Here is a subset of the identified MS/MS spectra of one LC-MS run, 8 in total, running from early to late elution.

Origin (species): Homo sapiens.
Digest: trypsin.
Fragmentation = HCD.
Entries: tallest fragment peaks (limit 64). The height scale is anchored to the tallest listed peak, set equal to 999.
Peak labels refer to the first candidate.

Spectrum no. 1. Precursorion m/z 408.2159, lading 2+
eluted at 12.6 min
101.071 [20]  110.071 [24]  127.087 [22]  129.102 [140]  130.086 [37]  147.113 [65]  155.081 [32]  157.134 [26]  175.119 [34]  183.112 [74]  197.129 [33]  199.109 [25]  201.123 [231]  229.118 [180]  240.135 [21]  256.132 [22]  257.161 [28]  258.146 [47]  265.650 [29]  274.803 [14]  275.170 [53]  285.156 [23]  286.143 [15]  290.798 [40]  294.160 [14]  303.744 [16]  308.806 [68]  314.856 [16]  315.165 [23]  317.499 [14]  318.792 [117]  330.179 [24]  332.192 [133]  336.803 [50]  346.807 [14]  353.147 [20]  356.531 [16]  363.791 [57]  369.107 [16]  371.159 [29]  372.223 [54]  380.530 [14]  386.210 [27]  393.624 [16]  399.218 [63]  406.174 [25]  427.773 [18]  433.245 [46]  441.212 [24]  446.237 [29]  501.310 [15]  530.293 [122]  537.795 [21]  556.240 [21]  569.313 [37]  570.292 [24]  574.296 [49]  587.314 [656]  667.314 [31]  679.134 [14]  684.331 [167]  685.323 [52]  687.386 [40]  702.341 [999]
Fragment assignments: 147.113 -> y1 +K, 275.170 -> y2 +Q, 332.192 -> y3 +G, 433.245 -> y4 +T, 530.293 -> y5 +P, 265.650 -> y5++, 587.314 -> y6 +G, 294.160 -> y6++, 702.341 -> y7 +D, 229.118 -> b2 +ID, 286.143 -> b3 +G, 129.102 -> y1-H2O, 130.086 -> y1-NH3, 257.161 -> y2-H2O, 315.165 -> y3-NH3, 570.292 -> y6-NH3, 285.156 -> y6-H2O++, 684.331 -> y7-H2O, 201.123 -> a2, 258.146 -> a3, 127.087 -> internal GP-CO, 155.081 -> internal GP, 199.109 -> internal PT, 371.159 -> internal DGPT, 101.071 -> immonium Q
Best candidate: IDGPTGQK
Probability: 99%
Other possibilities: -

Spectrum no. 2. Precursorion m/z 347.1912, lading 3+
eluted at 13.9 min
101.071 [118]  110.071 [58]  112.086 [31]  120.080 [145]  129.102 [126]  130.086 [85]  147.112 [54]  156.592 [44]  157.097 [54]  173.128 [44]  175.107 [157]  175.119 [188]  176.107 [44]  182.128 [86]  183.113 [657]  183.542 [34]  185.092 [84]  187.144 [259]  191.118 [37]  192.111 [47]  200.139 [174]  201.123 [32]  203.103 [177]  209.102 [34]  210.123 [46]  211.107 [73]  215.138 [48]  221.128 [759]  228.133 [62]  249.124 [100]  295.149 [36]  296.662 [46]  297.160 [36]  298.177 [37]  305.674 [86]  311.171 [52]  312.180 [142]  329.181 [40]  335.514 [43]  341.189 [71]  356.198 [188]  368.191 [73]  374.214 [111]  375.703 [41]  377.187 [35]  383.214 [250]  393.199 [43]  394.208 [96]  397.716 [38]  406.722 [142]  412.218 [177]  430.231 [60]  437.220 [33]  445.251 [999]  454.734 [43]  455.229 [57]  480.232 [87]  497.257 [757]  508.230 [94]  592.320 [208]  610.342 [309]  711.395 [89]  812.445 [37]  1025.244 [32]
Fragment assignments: 175.119 -> y1 +R, 312.180 -> y2 +H, 156.592 -> y2++, 383.214 -> y3 +A, 192.111 -> y3++, 497.257 -> y4 +N, 610.342 -> y5 +I, 305.674 -> y5++, 711.395 -> y6 +T, 356.198 -> y6++, 812.445 -> y7 +T, 406.722 -> y7++, 228.133 -> b2 +QV, 329.181 -> b3 +T, 430.231 -> b4 +T, 295.149 -> y2-NH3, 480.232 -> y4-NH3, 297.160 -> y5-NH3++, 397.716 -> y7-H2O++, 210.123 -> b2-H2O, 211.107 -> b2-NH3, 311.171 -> b3-H2O, 412.218 -> b4-H2O, 101.071 -> a1, 200.139 -> a2, 341.189 -> p-H2O+++, 173.128 -> internal VT-CO, 175.107 -> internal TT-CO, 183.113 -> internal VT-H2O, 185.092 -> internal TT-H2O, 187.144 -> internal TI-CO, 201.123 -> internal VT, 203.103 -> internal TT, 209.102 -> internal AH, 215.138 -> internal TI, 110.071 -> immonium H, 112.086 -> immonium R-NH3
Best candidate: QVTTINAHR
Probability: 99%
Other possibilities: -

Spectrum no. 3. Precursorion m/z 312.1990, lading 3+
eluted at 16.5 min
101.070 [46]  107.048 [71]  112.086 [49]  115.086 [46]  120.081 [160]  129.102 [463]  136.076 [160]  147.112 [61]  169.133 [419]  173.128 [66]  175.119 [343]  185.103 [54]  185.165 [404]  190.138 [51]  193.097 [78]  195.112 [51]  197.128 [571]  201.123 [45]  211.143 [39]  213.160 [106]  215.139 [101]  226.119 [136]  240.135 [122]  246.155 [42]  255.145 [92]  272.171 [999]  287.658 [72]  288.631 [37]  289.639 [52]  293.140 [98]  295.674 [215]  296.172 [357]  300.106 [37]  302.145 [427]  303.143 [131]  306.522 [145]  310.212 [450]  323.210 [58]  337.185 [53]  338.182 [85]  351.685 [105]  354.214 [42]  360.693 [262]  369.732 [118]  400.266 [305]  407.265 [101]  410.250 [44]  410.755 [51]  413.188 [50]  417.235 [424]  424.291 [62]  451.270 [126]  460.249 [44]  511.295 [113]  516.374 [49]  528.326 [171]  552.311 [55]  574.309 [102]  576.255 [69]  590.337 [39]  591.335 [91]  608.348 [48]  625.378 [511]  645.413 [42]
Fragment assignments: 175.119 -> y1 +R, 272.171 -> y2 +P, 400.266 -> y3 +K, 528.326 -> y4 +Q, 625.378 -> y5 +P, 369.732 -> y6++ +I, 197.128 -> b2 +PV, 310.212 -> b3 +I, 407.265 -> b4 +P, 255.145 -> y2-NH3, 511.295 -> y4-NH3, 608.348 -> y5-NH3, 410.755 -> y7-NH3++, 645.413 -> b6-H2O, 323.210 -> b6-H2O++, 169.133 -> a2, 306.522 -> p-NH3+++, 185.165 -> internal VI-CO, 211.143 -> internal IP, 213.160 -> internal VI, 226.119 -> internal PQ, 354.214 -> internal PQK, 451.270 -> internal PQKP, 101.070 -> immonium Q, 112.086 -> immonium R-NH3
Best candidate: PVIPQKPR
Probability: 99%
Other possibilities: -

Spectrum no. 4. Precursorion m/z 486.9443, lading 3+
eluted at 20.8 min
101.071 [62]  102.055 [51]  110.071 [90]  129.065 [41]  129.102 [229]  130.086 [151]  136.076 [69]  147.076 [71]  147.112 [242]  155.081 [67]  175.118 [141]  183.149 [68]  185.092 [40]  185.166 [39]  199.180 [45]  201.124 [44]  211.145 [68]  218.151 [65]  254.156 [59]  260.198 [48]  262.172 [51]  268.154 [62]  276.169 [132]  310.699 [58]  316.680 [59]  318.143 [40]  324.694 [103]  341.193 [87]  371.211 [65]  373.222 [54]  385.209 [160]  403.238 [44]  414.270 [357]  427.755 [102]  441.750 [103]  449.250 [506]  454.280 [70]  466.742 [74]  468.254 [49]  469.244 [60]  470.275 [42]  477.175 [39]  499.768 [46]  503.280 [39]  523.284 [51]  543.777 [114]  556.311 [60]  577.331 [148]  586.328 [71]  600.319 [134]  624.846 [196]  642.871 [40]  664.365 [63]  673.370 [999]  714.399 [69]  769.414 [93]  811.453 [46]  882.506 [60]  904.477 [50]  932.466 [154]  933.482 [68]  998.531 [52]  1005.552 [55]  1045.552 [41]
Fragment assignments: 147.112 -> y1 +K, 260.198 -> y2 +I, 414.270 -> y4 +PG, 577.331 -> y5 +Y, 714.399 -> y6 +H, 811.453 -> y7 +P, 1005.552 -> y9 +PP, 503.280 -> y9++, 624.846 -> y11++ +SR, 673.370 -> y12++ +P, 449.250 -> y12+++, 211.145 -> b2 +LP, 454.280 -> b4 +SR, 276.169 -> b5++ +P, 324.694 -> b6++ +P, 373.222 -> b7++ +P, 882.506 -> b8 +H, 441.750 -> b8++, 1045.552 -> b9 +Y, 523.284 -> b9++, 600.319 -> b11++ +PG, 129.102 -> y1-H2O, 130.086 -> y1-NH3, 664.365 -> y12-H2O++, 183.149 -> a2, 155.081 -> internal PG, 185.092 -> internal PS, 318.143 -> internal YPG, 341.193 -> internal PSR, 110.071 -> immonium H, 136.076 -> immonium Y
Best candidate: LPSRPPPHYPGIK
Probability: 99%
Other possibilities: -

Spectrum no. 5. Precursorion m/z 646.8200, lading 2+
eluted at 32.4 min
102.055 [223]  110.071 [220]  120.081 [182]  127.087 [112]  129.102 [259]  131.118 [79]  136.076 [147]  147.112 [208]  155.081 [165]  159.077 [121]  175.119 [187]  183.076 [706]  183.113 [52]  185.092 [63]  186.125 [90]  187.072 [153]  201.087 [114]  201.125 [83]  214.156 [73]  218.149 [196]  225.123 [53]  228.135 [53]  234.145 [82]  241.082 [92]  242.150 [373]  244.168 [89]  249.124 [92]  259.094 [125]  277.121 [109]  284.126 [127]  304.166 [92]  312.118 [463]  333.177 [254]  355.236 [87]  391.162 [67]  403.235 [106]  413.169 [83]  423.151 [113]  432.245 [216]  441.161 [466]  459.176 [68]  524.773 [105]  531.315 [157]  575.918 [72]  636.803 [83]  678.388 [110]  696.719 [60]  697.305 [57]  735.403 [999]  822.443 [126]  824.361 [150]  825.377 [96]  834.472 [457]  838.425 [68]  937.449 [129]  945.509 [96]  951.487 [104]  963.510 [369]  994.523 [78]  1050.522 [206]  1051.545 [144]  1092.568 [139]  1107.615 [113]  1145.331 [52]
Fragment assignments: 147.112 -> y1 +K, 218.149 -> y2 +A, 333.177 -> y3 +D, 432.245 -> y4 +V, 531.315 -> y5 +V, 678.388 -> y6 +F, 735.403 -> y7 +G, 834.472 -> y8 +V, 963.510 -> y9 +E, 1092.568 -> y10 +E, 201.087 -> b2 +(ac)-TG, 459.176 -> b4 +EE, 129.102 -> y1-H2O, 201.125 -> y2-NH3, 945.509 -> y9-H2O, 183.076 -> b2-H2O, 312.118 -> b3-H2O, 441.161 -> b4-H2O, 159.077 -> internal GE-CO, 187.072 -> internal GE, 241.082 -> internal EE-H2O, 259.094 -> internal EE, 304.166 -> internal VGF, 403.235 -> internal VGFV, 102.055 -> immonium E, 120.081 -> immonium F
Best candidate: (ac)-TGEEVGFVVDAK
Probability: 99%
Other possibilities: -

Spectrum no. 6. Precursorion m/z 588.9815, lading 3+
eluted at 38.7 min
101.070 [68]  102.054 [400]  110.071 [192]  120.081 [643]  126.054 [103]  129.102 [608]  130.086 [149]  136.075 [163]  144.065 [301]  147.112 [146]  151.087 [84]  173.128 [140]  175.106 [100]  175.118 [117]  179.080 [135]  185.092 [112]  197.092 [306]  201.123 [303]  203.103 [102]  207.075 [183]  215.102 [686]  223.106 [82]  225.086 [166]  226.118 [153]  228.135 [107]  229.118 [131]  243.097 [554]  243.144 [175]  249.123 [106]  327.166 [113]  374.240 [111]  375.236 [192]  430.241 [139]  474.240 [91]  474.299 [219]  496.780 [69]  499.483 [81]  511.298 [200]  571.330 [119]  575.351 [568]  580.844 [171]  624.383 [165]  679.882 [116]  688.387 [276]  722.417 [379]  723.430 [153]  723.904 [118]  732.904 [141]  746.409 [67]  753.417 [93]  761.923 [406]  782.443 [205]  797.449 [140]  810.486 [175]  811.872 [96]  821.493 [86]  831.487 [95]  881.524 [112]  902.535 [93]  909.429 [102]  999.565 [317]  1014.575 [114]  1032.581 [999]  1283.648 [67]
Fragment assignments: 175.118 -> y1 +R, 375.236 -> y3 +VT, 474.299 -> y4 +V, 575.351 -> y5 +T, 722.417 -> y6 +F, 821.493 -> y7 +V, 1032.581 -> y9 +PN, 580.844 -> y10++ +K, 688.387 -> y12++ +TN, 761.923 -> y13++ +F, 797.449 -> y14++ +A, 243.097 -> b2 +(ac)-EA, 1014.575 -> y9-H2O, 679.882 -> y12-NH3++, 753.417 -> y13-NH3++, 225.086 -> b2-H2O, 144.065 -> a1, 215.102 -> a2, 173.128 -> internal TV-CO, 201.123 -> internal TV, 243.144 -> internal NK, 249.123 -> internal FT, 102.054 -> immonium E, 120.081 -> immonium F
Best candidate: (ac)-EAFTNKPNVFTVVTR
Probability: 99%
Other possibilities: -

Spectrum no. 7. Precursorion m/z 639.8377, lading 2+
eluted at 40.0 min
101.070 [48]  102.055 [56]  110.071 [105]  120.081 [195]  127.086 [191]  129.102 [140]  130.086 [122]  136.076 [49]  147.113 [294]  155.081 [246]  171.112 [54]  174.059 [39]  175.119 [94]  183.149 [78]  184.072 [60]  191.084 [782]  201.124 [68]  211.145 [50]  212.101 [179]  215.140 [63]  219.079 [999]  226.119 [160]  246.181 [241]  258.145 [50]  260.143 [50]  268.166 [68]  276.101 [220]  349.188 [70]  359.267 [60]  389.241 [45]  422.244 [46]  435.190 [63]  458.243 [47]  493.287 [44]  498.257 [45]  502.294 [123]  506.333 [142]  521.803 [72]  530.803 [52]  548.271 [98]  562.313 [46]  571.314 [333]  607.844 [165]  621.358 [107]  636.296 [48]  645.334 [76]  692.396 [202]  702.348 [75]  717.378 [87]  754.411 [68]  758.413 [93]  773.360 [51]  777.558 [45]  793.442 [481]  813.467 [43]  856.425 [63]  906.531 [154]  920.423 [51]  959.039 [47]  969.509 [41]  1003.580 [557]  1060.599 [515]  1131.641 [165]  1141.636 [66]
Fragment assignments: 147.113 -> y1 +K, 246.181 -> y2 +V, 359.267 -> y3 +I, 506.333 -> y4 +F, 621.358 -> y5 +D, 692.396 -> y6 +A, 793.442 -> y7 +T, 906.531 -> y8 +L, 1003.580 -> y9 +P, 502.294 -> y9++, 1060.599 -> y10 +G, 530.803 -> y10++, 1131.641 -> y11 +A, 219.079 -> b2 +M(ox)A, 276.101 -> b3 +G, 920.423 -> b9, 129.102 -> y1-H2O, 130.086 -> y1-NH3, 493.287 -> y9-H2O++, 521.803 -> y10-H2O++, 155.081 -> b2-CH4SO, 212.101 -> b3-CH4SO, 969.509 -> b10-CH4SO, 191.084 -> a2, 607.844 -> p-CH4SO++, 183.149 -> internal PL-CO, 211.145 -> internal PL, 215.140 -> internal LT, 226.119 -> internal AGP, 268.166 -> internal GPL, 498.257 -> internal PLTAD, 120.081 -> immonium F
Best candidate: M(ox)AGPLTADFIVK
Probability: 99%
Other possibilities: -

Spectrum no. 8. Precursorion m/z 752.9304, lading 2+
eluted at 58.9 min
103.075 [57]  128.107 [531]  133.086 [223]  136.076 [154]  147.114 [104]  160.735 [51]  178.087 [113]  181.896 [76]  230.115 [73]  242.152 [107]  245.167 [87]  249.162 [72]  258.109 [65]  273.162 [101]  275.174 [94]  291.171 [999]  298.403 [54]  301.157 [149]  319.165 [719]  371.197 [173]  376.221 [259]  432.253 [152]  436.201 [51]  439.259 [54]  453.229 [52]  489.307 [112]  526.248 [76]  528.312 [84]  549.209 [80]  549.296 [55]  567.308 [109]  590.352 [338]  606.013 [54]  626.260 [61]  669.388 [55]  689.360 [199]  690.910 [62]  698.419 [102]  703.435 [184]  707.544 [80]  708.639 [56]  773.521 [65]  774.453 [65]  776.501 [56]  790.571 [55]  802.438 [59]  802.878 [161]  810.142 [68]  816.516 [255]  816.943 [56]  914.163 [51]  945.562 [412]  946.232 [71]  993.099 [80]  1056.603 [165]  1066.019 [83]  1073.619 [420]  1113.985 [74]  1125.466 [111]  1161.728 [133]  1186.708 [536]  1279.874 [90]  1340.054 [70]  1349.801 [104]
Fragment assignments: 147.114 -> y1 +K, 275.174 -> y2 +Q, 376.221 -> y3 +T, 489.307 -> y4 +I, 590.352 -> y5 +T, 703.435 -> y6 +I, 816.516 -> y7 +L, 945.562 -> y8 +E, 1073.619 -> y9 +Q, 1186.708 -> y10 +L, 319.165 -> b2 +(ac)-LY, 432.253 -> b3 +L, 689.360 -> b5 +QE, 802.438 -> b6 +L, 1056.603 -> y9-NH3, 528.312 -> y9-H2O++, 301.157 -> b2-H2O, 128.107 -> a1, 291.171 -> a2, 230.115 -> internal TQ, 242.152 -> internal LQ, 258.109 -> internal QE, 136.076 -> immonium Y
Best candidate: (ac)-LYLQELITITQK
Probability: 99%
Other possibilities: -